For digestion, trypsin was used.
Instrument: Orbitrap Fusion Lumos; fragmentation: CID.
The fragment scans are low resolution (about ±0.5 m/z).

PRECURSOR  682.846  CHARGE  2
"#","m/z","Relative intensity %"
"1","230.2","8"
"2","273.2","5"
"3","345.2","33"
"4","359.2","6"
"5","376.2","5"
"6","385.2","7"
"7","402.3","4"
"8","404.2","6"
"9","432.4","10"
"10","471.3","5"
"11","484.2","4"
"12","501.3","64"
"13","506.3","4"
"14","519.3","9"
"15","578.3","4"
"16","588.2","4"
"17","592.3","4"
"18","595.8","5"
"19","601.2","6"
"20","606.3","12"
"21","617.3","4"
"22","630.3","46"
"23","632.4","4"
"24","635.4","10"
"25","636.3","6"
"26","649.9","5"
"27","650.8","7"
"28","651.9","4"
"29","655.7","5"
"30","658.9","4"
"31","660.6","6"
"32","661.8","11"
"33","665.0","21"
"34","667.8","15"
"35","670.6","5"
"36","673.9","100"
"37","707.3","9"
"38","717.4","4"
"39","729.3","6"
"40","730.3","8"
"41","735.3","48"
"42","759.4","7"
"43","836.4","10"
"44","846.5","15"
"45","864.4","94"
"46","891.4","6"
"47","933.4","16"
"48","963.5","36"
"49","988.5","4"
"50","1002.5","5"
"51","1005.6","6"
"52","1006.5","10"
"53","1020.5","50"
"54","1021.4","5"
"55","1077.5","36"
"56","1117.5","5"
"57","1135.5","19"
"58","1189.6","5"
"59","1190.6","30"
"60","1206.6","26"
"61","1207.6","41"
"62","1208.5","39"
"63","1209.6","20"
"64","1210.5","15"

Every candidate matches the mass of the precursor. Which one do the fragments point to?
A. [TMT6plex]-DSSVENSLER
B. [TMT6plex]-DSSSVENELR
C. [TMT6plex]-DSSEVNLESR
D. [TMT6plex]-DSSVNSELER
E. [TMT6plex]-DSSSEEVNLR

E = [TMT6plex]-DSSSEEVNLR. Matched b and y ion counts: 7 for A, 11 for B, 9 for C, 7 for D and 16 for E.

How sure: 99%
Interpreted peaks: {"673.9": "parent-H2O 2+", "864.4": "b(6)", "501.3": "y(4) or b(3)-H2O", "1020.5": "y(9)", "735.3": "b(5)", "630.3": "y(5)", "1077.5": "b(8)", "963.5": "b(7)", "345.2": "b(1)", "1190.6": "b(9)", "933.4": "y(8)", "846.5": "y(7)", "606.3": "b(4)", "432.4": "b(2)", "836.4": "a(6)", "707.3": "a(5)", "519.3": "b(3)", "759.4": "y(6)", "385.2": "y(3)-NH3", "404.2": "a(2)", "1021.4": "y(9) 13C", "1002.5": "y(9)-H2O", "588.2": "b(4)-H2O", "402.3": "y(3)", "717.4": "b(5)-H2O", "578.3": "a(4)"}